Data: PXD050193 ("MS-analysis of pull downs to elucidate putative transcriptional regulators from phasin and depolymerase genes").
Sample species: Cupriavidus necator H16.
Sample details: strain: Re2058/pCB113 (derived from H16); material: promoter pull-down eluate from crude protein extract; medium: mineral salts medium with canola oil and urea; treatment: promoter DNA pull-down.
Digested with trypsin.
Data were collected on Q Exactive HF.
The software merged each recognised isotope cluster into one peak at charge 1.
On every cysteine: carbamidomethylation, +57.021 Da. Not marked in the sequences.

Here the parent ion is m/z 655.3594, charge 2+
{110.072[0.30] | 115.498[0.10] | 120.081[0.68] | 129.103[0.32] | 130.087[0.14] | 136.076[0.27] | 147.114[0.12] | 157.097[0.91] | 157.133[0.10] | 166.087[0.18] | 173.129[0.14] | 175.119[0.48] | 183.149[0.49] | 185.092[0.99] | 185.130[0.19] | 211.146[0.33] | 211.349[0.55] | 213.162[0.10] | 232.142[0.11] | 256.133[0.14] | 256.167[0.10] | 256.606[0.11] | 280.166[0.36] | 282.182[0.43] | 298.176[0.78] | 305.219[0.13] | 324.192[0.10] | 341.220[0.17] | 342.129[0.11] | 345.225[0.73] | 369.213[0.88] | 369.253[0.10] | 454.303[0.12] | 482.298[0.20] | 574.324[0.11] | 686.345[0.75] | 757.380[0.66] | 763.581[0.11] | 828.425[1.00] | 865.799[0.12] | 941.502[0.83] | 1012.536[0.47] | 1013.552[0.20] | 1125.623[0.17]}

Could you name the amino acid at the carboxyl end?
The residue is arginine (R).

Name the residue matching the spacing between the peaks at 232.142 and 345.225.
The interval measures 113.083 and matches leucine or isoleucine (L/I), residue mass 113.084.

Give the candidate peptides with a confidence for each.
1. SPLALAAPEDIGR | firm

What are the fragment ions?
828.425  y8
185.092  b2
157.097  a2
369.213  b4
941.502  y9
298.176  b3
686.345  y6
345.225  y3
757.380  y7
183.149  int. PL-CO
175.119  y1
1012.536  y10
282.182  int. PLA
280.166  b3-H2O
211.146  int. PL
482.298  b5
185.130  int. LA
1125.623  y11
341.220  a4
454.303  a5
342.129  int. PED
232.142  y2
256.167  int. ALA
157.133  int. LA-CO

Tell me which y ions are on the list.
y1, y2, y3, y6, y7, y8, y9, y10 and y11.

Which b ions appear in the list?
b2, b3, b4 and b5.

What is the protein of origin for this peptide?
Metalloprotease PmbA (pmbA, Q0K887), residues 213 to 225.